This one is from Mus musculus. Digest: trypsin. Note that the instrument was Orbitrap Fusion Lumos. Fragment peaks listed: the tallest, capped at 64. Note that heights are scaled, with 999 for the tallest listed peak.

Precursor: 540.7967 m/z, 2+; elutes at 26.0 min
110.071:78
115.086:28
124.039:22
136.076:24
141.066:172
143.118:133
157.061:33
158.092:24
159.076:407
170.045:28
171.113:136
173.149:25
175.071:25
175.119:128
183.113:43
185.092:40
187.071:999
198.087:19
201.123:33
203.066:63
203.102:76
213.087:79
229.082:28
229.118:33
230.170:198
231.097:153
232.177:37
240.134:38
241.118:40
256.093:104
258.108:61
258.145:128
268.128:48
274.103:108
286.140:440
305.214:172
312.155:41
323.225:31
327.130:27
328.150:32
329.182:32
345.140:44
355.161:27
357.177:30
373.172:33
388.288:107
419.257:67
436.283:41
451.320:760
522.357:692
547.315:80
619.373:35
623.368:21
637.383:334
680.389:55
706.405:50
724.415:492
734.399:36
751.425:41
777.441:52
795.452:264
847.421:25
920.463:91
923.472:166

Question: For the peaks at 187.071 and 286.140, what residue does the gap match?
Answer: The spacing comes out at 99.069. That corresponds to valine (V), residue mass 99.068.

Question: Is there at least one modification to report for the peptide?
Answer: Yep: a TMTpro tag on K8.

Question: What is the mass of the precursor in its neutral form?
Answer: The calculation (m/z − 1.00728) × 2 returns 1079.579 Da.

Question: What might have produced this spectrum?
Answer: GEVASDAK[TMTpro] 99%

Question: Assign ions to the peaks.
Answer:
* 143.118 = VA-CO internal
* 159.076 = a2
* 171.113 = VA internal
* 175.071 = SD-CO internal
* 187.071 = b2
* 201.123 = EV-CO internal
* 203.066 = SD internal
* 229.118 = EV internal
* 256.093 = ASD-H2O internal
* 258.145 = a3
* 268.128 = b3-H2O
* 274.103 = ASD internal
* 286.140 = b3
* 305.214 = cleaved tag
* 329.182 = a4
* 345.140 = ASDA internal
* 357.177 = b4
* 373.172 = VASD internal
* 451.320 = y1
* 522.357 = y2
* 619.373 = y3-H2O
* 637.383 = y3
* 706.405 = y4-H2O
* 724.415 = y4
* 777.441 = y5-H2O
* 795.452 = y5

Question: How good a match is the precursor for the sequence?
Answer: The computed m/z is 540.7964; the error is therefore +0.5 ppm.

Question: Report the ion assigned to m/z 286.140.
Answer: The ion at m/z 286.140 is b3, corresponding to the first 3 residues (GEV), charge 1+.

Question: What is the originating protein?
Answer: Galectin-1 (Lgals1, P16045), residues 22 to 29.